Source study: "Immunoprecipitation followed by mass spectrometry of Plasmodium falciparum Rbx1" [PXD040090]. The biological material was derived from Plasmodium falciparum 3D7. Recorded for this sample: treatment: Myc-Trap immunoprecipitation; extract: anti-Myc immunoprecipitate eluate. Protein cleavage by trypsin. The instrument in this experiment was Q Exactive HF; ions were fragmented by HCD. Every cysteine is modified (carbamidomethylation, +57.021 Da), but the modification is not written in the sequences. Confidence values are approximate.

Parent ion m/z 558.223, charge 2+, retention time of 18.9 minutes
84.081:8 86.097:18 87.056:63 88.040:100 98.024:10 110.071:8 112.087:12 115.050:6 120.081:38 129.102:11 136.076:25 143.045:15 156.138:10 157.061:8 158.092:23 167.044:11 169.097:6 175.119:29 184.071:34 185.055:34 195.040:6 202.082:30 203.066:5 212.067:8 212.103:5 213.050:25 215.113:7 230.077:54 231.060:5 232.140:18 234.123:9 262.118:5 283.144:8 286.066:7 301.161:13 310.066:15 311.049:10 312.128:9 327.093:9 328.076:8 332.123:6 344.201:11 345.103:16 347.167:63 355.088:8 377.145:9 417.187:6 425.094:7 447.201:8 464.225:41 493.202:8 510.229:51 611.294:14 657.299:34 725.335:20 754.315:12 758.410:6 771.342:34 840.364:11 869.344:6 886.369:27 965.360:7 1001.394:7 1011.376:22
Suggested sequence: NDDNFYS[Formyl]GR (confidence 90%)
Monoisotopic mass: 1114.4316 Da | Backbone bonds with an ion: 8 of 8 | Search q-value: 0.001 | Protein: Serine/threonine protein kinase VPS15, putative (PF3D7_0823000, Q8IB64) | Species: Plasmodium falciparum | Precursor neutral mass: 1114.431 Da
Fragment matches:
87.056	a1
88.040	immonium D
112.087	immonium R-NH3
120.081	immonium F
136.076	immonium Y
158.092	y1-NH3
175.119	y1
202.082	a2
203.066	int. DD-CO
212.067	b2-H2O
213.050	b2-NH3
215.113	y2-NH3
230.077	b2
231.060	int. DD
232.140	y2
234.123	int. NF-CO
262.118	int. NF
327.093	b3-H2O
328.076	b3-NH3
345.103	b3
347.167	y3
377.145	int. DNF
493.202	y4-NH3
510.229	y4
657.299	y5
754.315	y6-NH3
771.342	y6
869.344	y7-NH3
886.369	y7
1001.394	y8